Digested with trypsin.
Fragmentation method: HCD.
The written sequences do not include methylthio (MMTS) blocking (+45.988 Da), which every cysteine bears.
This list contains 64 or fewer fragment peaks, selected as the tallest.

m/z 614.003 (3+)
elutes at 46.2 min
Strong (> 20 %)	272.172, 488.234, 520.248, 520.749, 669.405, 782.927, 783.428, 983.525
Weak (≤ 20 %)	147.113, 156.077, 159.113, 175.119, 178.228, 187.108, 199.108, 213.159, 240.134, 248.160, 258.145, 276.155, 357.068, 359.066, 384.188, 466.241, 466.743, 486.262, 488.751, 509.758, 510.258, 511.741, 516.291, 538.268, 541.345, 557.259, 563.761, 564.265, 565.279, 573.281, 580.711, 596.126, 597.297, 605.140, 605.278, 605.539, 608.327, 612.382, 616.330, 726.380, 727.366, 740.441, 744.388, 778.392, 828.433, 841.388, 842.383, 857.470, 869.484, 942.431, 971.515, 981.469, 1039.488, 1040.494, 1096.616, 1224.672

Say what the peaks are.
y1 147.113
y2-H2O 258.145
y2 276.155
y8++ 486.262
y4 488.234
b5 541.345
prec-NH3+++ 608.327
b6 612.382
y5 616.330
b7 669.405
y6-H2O 726.380
y6-NH3 727.366
b8 740.441
y6 744.388
b15++ 782.927
b15++ M+1 783.428
y7 857.470
b9 869.484
y8 971.515
b10 983.525
b11 1096.616
b12 1224.672

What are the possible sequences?
RIVTAAGAENIQKPDEK
Confidence: 99%

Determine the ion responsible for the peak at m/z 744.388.
Peak at m/z 744.388, assigned y6: the last 6 residues (QKPDEK), charge 1+.

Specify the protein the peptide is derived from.
Sister chromatid cohesion protein PDS5 homolog A (Pds5a, Q6A026), residues 1238 to 1254.